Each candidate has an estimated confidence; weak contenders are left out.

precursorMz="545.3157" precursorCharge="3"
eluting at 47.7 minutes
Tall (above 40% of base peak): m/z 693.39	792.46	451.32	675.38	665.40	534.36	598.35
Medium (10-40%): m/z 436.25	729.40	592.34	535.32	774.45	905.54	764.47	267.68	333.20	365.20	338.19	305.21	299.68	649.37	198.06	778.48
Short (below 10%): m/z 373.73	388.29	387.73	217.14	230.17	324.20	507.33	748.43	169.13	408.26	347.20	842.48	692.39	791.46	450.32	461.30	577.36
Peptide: [TMTpro]-MVGTVIMM[Oxidation]K[TMTpro]
Certainty: secure, 99%
Chemical formula: C59[13C]14H130N12[15N]4O18S3 | Precursor error: -0.6 ppm | Matched intensity: 86% | Observed mass: 1632.925 Da
Annotated peaks:
- 693.39: b(4)
- 792.46: b(5)
- 451.32: y(1)
- 675.38: b(4)-H2O
- 665.40: a(4)
- 534.36: y(2)-CH4SO
- 598.35: y(2)
- 436.25: b(1)
- 729.40: y(3)
- 592.34: b(3)
- 535.32: b(2)
- 774.45: b(5)-H2O
- 905.54: b(6)
- 764.47: a(5)
- 267.68: y(2)-CH4SO++
- 333.20: y(3)-CH4SO++
- 365.20: y(3)++
- 305.21: intact tag
- 299.68: y(2)++
- 778.48: y(4)-CH4SO
- 507.33: a(2)
- 408.26: a(1)
- 842.48: y(4)

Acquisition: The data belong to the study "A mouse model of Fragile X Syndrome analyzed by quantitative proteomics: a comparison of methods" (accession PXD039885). Organism: Mus musculus. Digestion: trypsin. The fragmentation method was HCD, and the measurements were made on Orbitrap Eclipse.